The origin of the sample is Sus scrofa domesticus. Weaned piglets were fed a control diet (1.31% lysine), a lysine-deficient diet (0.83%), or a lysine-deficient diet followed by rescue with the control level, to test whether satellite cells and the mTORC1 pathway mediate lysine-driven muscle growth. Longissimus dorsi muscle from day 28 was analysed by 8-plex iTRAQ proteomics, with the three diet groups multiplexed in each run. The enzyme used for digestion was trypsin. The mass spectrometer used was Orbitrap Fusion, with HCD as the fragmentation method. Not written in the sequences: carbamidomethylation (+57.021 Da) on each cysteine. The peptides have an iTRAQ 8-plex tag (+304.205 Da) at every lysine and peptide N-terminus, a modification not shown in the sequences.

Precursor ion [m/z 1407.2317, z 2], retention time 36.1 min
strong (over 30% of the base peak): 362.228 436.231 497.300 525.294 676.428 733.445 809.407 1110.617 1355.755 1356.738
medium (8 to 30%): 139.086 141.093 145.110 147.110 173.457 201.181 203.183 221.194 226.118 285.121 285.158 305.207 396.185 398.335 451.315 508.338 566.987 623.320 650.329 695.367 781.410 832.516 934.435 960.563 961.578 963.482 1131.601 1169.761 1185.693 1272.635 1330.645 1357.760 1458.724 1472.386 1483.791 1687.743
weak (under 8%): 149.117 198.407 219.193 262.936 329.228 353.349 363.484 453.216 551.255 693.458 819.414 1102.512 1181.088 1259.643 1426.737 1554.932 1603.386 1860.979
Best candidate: GYP(+15.99)GNPGPAGAAGAP(+15.99)GPQGAVGPAGK
Assignment confidence: 0.70
Neutral mass: 2812.449 Da
Assignments:
m/z 226.118: internal-PQ
m/z 285.121: internal-P(+15.99)GN
m/z 362.228: b1
m/z 396.185: internal-P(+15.99)GPQ
m/z 451.315: y1
m/z 497.300: a2
m/z 508.338: y2
m/z 525.294: b2
m/z 676.428: y4
m/z 695.367: b4
m/z 733.445: y5
m/z 781.410: a5
m/z 809.407: b5
m/z 832.516: y6
m/z 960.563: y8
m/z 963.482: b7
m/z 1185.693: y10
m/z 1259.643: b11
m/z 1330.645: b12
m/z 1355.755: y12
m/z 1458.724: b14
m/z 1483.791: y14